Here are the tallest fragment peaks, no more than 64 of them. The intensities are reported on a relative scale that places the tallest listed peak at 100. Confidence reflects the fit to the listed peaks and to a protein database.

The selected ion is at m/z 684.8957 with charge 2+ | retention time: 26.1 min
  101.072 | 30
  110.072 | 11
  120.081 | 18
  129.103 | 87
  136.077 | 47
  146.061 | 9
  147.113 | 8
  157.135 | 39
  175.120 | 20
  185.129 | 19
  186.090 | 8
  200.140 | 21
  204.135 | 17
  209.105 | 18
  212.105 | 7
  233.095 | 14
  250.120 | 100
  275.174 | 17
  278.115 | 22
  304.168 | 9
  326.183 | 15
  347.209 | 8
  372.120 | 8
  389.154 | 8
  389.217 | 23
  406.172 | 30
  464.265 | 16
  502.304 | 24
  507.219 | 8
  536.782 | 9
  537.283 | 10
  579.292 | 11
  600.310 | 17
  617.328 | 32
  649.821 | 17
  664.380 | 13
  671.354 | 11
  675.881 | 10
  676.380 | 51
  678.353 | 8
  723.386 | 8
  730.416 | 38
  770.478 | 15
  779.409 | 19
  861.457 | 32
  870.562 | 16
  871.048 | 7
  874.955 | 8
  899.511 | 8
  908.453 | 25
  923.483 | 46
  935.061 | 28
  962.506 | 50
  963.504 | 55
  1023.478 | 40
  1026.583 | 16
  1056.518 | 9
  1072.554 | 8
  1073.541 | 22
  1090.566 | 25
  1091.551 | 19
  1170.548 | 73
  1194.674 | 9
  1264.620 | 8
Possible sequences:
* RLAEVWSLAPAR: 85%
Formula: C62H101N19O16
Mass error: +6.9 ppm
Explained intensity: 9%
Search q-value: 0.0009
Organism: Acididesulfobacillus acetoxydans
Fragment assignments: 175.12 is y1, 326.18 is y3-NH3, 675.88 is precursor-H2O++, 676.38 is precursor-NH3++, 899.51 is y8, 1026.58 is b9, 1194.67 is b11
Further peaks fit a co-eluting peptide: NYQTMLDLNAGK/2 at m/z 684.34, with 147.11 is y1, 204.14 is y2, 275.17 is y3, 278.12 is b2, 389.22 is y4, 406.17 is b3, 507.22 is b4, 617.33 is y6

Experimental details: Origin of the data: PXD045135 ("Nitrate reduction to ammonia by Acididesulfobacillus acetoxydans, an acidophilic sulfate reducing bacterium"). Species sampled: Acididesulfobacillus acetoxydans. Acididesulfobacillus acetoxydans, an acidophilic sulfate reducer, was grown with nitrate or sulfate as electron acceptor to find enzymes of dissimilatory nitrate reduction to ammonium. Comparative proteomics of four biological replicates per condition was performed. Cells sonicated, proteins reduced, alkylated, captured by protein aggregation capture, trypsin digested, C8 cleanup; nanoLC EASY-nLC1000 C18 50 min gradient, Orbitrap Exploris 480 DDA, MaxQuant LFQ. Conditions of this sample: strain: DSM 29876; material: cells; medium: anoxic basal medium with glycerol and yeast extract; time: mid-exponential phase; treatment: sulfate as electron acceptor (20 mM sulfate). For digestion, trypsin was used. Fragmentation: HCD; instrument: Orbitrap Exploris 480.